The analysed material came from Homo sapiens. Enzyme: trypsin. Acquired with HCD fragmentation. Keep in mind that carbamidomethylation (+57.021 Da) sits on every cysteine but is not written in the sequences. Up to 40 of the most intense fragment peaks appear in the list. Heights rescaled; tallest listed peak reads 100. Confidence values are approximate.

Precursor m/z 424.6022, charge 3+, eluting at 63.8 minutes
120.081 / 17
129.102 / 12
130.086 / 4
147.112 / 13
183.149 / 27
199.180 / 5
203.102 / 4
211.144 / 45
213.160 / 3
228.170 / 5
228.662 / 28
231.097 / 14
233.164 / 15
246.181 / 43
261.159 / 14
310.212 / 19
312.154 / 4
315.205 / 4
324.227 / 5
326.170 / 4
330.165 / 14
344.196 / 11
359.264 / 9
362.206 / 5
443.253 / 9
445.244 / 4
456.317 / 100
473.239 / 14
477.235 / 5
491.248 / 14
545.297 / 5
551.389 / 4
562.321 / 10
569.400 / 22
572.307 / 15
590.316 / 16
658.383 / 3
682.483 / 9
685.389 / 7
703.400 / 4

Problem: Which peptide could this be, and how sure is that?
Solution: FLTEVLLPIVK (99%)

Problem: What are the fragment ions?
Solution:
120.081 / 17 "imm F"
129.102 / 12 "y1-H2O"
130.086 / 4 "y1-NH3"
147.112 / 13 "y1"
183.149 / 27 "int LP-CO"
199.180 / 5 "unassigned"
203.102 / 4 "int TE-CO"
211.144 / 45 "int LP"
213.160 / 3 "int VL"
228.170 / 5 "y2-H2O"
228.662 / 28 "y4++"
231.097 / 14 "int TE"
233.164 / 15 "a2"
246.181 / 43 "y2"
261.159 / 14 "b2"
310.212 / 19 "int PIV"
312.154 / 4 "int TEV-H2O"
315.205 / 4 "unassigned"
324.227 / 5 "int LLP"
326.170 / 4 "unassigned"
330.165 / 14 "int TEV"
344.196 / 11 "b3-H2O"
359.264 / 9 "y3"
362.206 / 5 "b3"
443.253 / 9 "unassigned"
445.244 / 4 "unassigned"
456.317 / 100 "y4"
473.239 / 14 "b4-H2O"
477.235 / 5 "unassigned"
491.248 / 14 "b4"
545.297 / 5 "unassigned"
551.389 / 4 "unassigned"
562.321 / 10 "a5"
569.400 / 22 "y5"
572.307 / 15 "b5-H2O"
590.316 / 16 "b5"
658.383 / 3 "unassigned"
682.483 / 9 "y6"
685.389 / 7 "b6-H2O"
703.400 / 4 "b6"